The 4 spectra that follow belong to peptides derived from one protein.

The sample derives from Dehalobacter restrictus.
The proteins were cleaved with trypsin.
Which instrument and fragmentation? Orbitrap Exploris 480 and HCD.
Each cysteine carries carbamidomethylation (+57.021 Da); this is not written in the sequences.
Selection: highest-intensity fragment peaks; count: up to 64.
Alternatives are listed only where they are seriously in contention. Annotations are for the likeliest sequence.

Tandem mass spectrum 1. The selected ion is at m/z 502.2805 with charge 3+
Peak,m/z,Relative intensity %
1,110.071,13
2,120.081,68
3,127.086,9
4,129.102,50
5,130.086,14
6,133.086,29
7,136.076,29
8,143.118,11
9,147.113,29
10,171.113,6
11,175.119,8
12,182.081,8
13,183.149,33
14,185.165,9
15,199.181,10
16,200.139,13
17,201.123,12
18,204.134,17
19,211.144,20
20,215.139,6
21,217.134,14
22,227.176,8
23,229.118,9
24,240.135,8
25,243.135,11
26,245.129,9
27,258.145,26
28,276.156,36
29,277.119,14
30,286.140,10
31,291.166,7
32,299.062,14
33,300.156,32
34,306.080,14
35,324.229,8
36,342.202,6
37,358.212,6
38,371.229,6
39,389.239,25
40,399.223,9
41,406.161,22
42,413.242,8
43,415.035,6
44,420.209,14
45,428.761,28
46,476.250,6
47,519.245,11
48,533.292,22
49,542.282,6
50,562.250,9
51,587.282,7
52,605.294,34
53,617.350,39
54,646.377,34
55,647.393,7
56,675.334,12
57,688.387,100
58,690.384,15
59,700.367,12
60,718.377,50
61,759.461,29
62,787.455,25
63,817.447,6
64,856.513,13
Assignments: 120.081 F immonium; 129.102 y1-H2O; 130.086 y1-NH3; 143.118 VA-CO internal; 147.113 y1; 171.113 VA internal; 199.181 LI-CO internal; 200.139 b2; 201.123 DL-CO internal; 215.139 EL-CO internal; 227.176 LI internal; 229.118 DL internal; 243.135 EL internal; 258.145 y2-H2O; 276.156 y2; 277.119 FE internal; 286.140 VAD internal; 300.156 ADL internal; 342.202 ELV internal; 371.229 y3-H2O; 389.239 y3; 399.223 LVAD internal; 406.161 FEE internal; 413.242 ELVA internal; 476.250 b4; 519.245 FEEL internal; 587.282 b5-H2O; 605.294 b5; 617.350 y5; 688.387 y6; 690.384 a6; 700.367 b6-H2O; 718.377 b6; 787.455 y7; 817.447 b7
Top candidate: AKFEELVADLIEK
Confidence: firm
Lower-ranked matches: none found

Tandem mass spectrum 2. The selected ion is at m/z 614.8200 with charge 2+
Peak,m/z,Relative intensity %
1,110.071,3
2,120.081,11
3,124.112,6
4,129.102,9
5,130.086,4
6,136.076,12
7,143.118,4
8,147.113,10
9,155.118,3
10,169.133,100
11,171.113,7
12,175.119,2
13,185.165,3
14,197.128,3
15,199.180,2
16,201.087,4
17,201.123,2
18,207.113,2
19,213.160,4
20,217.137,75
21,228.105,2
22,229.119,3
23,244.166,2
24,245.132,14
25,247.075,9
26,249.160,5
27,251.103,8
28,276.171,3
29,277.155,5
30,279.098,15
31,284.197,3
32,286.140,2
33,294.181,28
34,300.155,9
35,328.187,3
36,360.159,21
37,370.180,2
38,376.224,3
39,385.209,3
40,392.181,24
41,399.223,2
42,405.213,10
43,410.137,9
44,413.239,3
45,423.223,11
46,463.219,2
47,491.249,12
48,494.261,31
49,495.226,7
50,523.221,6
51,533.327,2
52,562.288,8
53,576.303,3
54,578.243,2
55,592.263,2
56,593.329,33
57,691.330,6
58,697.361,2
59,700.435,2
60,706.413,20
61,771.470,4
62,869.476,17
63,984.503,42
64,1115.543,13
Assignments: 120.081 F immonium; 129.102 y1-H2O; 130.086 y1-NH3; 136.076 Y immonium; 143.118 VA-CO internal; 147.113 y1; 171.113 VA internal; 185.165 IV-CO internal; 201.087 AE internal; 213.160 IV internal; 217.137 a2; 245.132 b2; 247.075 MD internal; 251.103 DY-CO internal; 276.171 y2-H2O; 277.155 y2-NH3; 279.098 DY internal; 284.197 IVA internal; 294.181 y2; 300.155 VAE internal; 360.159 b3; 376.224 YIV internal; 392.181 DYI internal; 405.213 y3-H2O; 410.137 MDY internal; 413.239 IVAE internal; 423.223 y3; 491.249 DYIV internal; 494.261 y4; 495.226 a4; 523.221 b4; 576.303 y5-NH3; 593.329 y5; 706.413 y6; 869.476 y7; 984.503 y8; 1115.543 y9
Top candidate: LMDYIVAEFK
Confidence: firm
Lower-ranked matches: none found

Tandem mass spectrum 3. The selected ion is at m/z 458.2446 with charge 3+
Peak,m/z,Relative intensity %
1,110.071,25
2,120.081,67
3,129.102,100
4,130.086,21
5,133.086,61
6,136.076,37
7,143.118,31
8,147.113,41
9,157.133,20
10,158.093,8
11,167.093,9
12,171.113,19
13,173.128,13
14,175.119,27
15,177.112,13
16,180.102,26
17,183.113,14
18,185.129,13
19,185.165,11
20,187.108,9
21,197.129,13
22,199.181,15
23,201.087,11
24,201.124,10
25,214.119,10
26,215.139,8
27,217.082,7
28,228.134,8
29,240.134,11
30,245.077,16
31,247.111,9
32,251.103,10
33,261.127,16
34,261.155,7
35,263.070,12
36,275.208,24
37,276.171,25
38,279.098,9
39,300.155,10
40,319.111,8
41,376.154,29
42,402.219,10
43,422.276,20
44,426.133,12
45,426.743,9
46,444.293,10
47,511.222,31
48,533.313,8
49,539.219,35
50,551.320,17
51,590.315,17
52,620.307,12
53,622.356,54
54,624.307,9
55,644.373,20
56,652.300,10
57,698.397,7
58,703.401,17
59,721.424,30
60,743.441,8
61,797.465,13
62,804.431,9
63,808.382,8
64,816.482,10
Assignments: 120.081 F immonium; 129.102 y1-H2O; 130.086 y1-NH3; 136.076 Y immonium; 147.113 y1; 197.129 b2-CH4SO; 261.127 b2; 275.208 y2; 300.155 VAE internal; 376.154 b3; 422.276 y3; 426.133 M[Oxidation]DY internal; 511.222 a4; 533.313 y4-H2O; 539.219 b4; 551.320 y4; 622.356 y5; 624.307 a5; 652.300 b5; 721.424 y6
Top candidate: LM[Oxidation]DYIVAEFKK
Confidence: firm
Lower-ranked matches: none found

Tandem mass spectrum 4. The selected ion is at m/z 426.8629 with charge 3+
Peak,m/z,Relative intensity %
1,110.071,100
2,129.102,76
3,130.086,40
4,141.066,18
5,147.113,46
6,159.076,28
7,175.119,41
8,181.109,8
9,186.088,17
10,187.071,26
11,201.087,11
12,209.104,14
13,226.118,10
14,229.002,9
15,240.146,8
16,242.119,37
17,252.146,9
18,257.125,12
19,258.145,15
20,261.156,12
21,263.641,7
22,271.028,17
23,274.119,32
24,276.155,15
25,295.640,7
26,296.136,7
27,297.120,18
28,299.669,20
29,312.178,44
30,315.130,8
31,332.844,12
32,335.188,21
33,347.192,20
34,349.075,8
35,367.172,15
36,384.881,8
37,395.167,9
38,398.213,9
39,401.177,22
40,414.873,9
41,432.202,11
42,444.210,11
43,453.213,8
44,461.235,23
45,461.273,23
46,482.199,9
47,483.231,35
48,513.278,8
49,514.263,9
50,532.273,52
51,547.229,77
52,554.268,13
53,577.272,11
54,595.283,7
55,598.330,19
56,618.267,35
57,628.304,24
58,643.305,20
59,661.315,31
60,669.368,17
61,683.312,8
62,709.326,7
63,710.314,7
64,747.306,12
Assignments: 129.102 y1-H2O; 130.086 y1-NH3; 147.113 y1; 240.146 b2-CH4SO; 257.125 ANA internal; 258.145 y2-H2O; 274.119 b4++; 276.155 y2; 315.130 QDA internal; 347.192 y3; 432.202 b3; 444.210 y4-NH3; 461.235 y4; 483.231 b4-CH4SO; 514.263 y5-H2O; 532.273 y5; 547.229 b4; 554.268 b5-CH4SO; 618.267 b5; 643.305 y6-H2O; 661.315 y6; 683.312 b6-CH4SO; 747.306 b6
Top candidate: M[Oxidation]RQDAEANAEK
Confidence: firm
Lower-ranked matches: none found

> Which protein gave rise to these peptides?
Chaperone protein DnaK (dnaK, A0A857DFR9).

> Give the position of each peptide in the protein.
LMDYIVAEFK (207-216), LMDYIVAEFKK (207-217), AKFEELVADLIEK (274-286), MRQDAEANAEK (486-496).

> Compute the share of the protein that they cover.
Coverage: 35 of 619 residues, 6%.